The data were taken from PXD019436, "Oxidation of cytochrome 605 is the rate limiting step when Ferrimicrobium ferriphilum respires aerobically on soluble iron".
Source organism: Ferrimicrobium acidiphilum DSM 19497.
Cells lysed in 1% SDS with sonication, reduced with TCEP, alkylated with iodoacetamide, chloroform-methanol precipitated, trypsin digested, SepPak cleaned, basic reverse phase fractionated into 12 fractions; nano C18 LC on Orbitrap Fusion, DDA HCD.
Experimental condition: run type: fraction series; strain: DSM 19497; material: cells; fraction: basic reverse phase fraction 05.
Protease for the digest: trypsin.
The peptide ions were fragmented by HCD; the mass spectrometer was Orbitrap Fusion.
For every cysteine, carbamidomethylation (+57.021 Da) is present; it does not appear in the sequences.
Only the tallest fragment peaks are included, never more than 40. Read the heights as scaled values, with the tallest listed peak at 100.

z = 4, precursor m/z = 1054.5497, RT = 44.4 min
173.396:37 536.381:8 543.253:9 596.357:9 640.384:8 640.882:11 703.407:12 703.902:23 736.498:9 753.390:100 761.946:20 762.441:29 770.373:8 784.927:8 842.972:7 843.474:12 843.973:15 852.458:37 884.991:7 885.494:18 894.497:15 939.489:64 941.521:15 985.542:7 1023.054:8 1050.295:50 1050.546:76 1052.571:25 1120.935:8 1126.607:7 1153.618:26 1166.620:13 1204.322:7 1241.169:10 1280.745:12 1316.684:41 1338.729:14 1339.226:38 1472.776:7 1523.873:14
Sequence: EQNSFLHGITFAGHPVSAAVALANLDIFERDQLLEHVR
Certainty: weak, 60%
Also possible: another sequence or form [weak, 40%]
Measured neutral mass: 4214.170 Da
Ion assignments: 1338.729 is y(24)++; 770.373 is b(14)++; 1050.295 is precursor-NH3++++; 1050.546 is precursor-NH3++++ M+1; 1339.226 is y(24)++ M+1